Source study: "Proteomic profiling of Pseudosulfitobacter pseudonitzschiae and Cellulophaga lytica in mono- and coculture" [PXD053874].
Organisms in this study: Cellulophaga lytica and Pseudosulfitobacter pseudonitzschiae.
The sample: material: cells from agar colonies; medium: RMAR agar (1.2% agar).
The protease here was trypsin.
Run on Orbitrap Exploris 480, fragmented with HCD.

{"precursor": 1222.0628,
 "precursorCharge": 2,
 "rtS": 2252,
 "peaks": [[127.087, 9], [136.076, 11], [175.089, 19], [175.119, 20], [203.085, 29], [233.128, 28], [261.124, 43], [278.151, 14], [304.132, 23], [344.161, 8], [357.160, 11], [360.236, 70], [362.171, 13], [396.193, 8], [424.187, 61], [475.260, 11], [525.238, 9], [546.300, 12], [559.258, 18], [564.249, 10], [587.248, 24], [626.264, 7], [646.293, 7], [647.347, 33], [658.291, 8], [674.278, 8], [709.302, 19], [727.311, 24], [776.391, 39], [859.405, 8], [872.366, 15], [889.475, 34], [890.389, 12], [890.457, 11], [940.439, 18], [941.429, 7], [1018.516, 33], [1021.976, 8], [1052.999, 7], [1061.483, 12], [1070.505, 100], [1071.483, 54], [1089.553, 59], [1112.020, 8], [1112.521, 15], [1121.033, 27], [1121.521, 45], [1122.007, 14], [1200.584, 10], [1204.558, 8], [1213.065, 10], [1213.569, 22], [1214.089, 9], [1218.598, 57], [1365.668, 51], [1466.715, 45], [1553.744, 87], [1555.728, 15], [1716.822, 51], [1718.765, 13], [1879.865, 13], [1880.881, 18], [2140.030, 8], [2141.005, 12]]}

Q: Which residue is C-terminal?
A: The residue is arginine (R).

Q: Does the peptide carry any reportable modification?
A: No, nothing to report.

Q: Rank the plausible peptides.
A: AMTPYYYSTFEAEIETADGKR (99%)

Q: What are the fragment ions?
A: imm. Y 136.08, a2 175.09, y1 175.12, b2 203.09, internal PY-CO 233.13, internal PY 261.12, b3 304.13, internal TPY-H2O 344.16, y3 360.24, internal TPY 362.17, internal PYY 424.19, y4 475.26, internal TPYY 525.24, y5 546.30, b5 564.25, internal PYYY 587.25, y6 647.35, internal PYYYS 674.28, b6-H2O 709.30, b6 727.31, y7 776.39, b7-H2O 872.37, y8 889.48, y16^2+ 940.44, y9 1018.52, y17^2+ 1021.98, y18-H2O^2+ 1061.48, y18^2+ 1070.51, y10 1089.55, y19-H2O^2+ 1112.02, y19-H2O^2+ 13C 1112.52, y11-H2O 1200.58, p-H2O^2+ 1213.07, p-H2O^2+ 13C 1213.57, y11 1218.60, y12 1365.67, y13 1466.72, y14 1553.74, y15 1716.82, y16 1879.87, y16 13C 1880.88

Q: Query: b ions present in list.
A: b2, b3, b5 and b6.